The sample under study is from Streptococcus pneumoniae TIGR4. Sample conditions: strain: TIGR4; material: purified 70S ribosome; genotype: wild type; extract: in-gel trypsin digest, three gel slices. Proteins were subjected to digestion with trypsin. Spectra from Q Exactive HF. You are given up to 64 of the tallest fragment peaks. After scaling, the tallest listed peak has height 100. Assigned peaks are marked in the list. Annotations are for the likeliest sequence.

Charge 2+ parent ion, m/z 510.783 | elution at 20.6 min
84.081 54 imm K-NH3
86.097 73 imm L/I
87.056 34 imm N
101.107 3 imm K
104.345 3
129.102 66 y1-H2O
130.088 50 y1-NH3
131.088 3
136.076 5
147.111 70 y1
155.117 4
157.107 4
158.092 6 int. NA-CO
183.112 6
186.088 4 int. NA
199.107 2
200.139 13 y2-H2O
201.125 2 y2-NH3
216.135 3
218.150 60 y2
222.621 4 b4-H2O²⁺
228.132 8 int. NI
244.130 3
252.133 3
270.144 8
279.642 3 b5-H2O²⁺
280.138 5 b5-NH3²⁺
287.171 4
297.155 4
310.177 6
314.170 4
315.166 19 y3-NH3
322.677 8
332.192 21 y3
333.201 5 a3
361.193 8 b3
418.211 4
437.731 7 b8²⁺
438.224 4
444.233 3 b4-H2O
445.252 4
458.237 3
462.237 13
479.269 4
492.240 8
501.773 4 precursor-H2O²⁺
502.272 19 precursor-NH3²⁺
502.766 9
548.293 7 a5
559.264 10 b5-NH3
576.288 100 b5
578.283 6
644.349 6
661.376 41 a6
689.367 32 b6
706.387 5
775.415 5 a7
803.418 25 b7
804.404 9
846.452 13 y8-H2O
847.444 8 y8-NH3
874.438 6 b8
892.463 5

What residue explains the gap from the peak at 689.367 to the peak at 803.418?
The step is 114.051; asparagine (N) has residue mass 114.043 and matches it.

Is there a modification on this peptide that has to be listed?
No, none to report.

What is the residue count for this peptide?
9 residues long.

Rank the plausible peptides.
RGFTNINAK
Confidence in the match: high

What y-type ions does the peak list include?
y1, y2 and y3.

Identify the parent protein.
Large ribosomal subunit protein uL15 (rplO, Q97SU3), residues 64 to 72.

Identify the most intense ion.
Ion b5 is the peak at m/z 576.288: the first 5 residues (RGFTN), charge 1+.

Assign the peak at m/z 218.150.
m/z 218.150 = y2; the last 2 residues (AK), charge 1+.